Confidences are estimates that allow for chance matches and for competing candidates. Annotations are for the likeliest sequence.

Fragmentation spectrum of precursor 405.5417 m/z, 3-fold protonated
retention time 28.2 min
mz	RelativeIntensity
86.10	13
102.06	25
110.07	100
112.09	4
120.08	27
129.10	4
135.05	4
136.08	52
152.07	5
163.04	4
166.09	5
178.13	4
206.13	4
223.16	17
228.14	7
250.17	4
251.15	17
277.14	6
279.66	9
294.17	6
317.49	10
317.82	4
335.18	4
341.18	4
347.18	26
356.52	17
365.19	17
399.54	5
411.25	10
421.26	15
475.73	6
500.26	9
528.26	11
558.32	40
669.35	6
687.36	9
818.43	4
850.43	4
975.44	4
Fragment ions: 166.09 is y1 +F | 421.26 is y3 +RV | 558.32 is y4 +H | 279.66 is y4^2 | 687.36 is y5 +E | 850.43 is y6 +Y | 251.15 is b2 +HL | 365.19 is b3 +N | 528.26 is b4 +Y | 475.73 is b7^2 +EHR | 669.35 is y5-H2O | 335.18 is y5-H2O^2 | 347.18 is b3-H2O | 223.16 is a2 | 500.26 is a4 | 399.54 is p-H2O^3 | 228.14 is internal LN | 294.17 is internal HR | 86.10 is imm L/I | 102.06 is imm E | 110.07 is imm H | 112.09 is imm R-NH3 | 120.08 is imm F | 136.08 is imm Y
Candidate peptides:
- HLNYEHRVF	0.99
Mods: none; Formula: C56H79N17O14; Calculated monoisotopic mass: 1213.5992 Da; Bond coverage: 7 of 8; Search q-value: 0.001; Organism: Homo sapiens; Neutral mass: 1213.603 Da; Order taken from the database: H1-L2

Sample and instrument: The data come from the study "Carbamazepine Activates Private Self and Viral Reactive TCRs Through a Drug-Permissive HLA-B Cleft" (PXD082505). Organism of origin: Homo sapiens. Sample conditions: strain: 721.221 B-lymphoblastoid cell line (monoallelic HLA); material: cells; genotype: HLA-B*15:02; treatment: no drug; extract: HLA class I-bound peptides (W6/32 immunoprecipitation, acid elution). Which protease was used? None; the peptides were measured undigested. These are HCD spectra acquired on Orbitrap Fusion.